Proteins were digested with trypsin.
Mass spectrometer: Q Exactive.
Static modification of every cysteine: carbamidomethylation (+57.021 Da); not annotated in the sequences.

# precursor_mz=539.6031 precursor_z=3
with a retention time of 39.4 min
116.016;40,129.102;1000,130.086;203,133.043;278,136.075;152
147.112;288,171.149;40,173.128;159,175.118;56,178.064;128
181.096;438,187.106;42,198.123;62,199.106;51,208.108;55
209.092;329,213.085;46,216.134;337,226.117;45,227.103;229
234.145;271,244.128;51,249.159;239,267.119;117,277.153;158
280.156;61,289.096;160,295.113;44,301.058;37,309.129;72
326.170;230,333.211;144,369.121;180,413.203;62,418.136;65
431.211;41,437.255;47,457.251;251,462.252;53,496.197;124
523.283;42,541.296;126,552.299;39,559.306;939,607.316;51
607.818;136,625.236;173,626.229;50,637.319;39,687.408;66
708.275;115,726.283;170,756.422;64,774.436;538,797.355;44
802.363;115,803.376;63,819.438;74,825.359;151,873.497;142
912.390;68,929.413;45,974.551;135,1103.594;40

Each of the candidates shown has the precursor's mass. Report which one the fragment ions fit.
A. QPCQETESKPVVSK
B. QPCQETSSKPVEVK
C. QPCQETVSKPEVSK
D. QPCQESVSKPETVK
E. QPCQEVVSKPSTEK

It's C: QPCQETVSKPEVSK. Matched b and y ion counts: 9 for A, 7 for B, 14 for C, 5 for D and 5 for E.

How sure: 0.99
Fragment matches: {"y1": 147.112, "y2": 234.145, "y3": 333.211, "y4": 462.252, "y5": 559.306, "y5²⁺": 280.156, "y6": 687.408, "y7": 774.436, "y8": 873.497, "y8²⁺": 437.255, "y9": 974.551, "y10": 1103.594, "y10²⁺": 552.299, "b2": 226.117, "y1-H2O": 129.102, "y1-NH3": 130.086, "y2-H2O": 216.134, "y5-H2O": 541.296, "y7-H2O": 756.422, "y11-H2O²⁺": 607.316, "y11-NH3²⁺": 607.818, "b2-H2O": 208.108, "b2-NH3": 209.092, "b3-NH3": 369.121, "b4-H2O": 496.197, "b5-H2O": 625.236, "b5-NH3": 626.229, "b6-H2O": 726.283, "b7-H2O": 825.359, "b8-H2O": 912.390, "a2": 198.123, "int VS": 187.106, "int PE-CO": 199.106, "int PE": 227.103, "int CQ": 289.096, "int PEV": 326.170, "int PEVS": 413.203, "int CQE": 418.136, "imm(C(cam))": 133.043}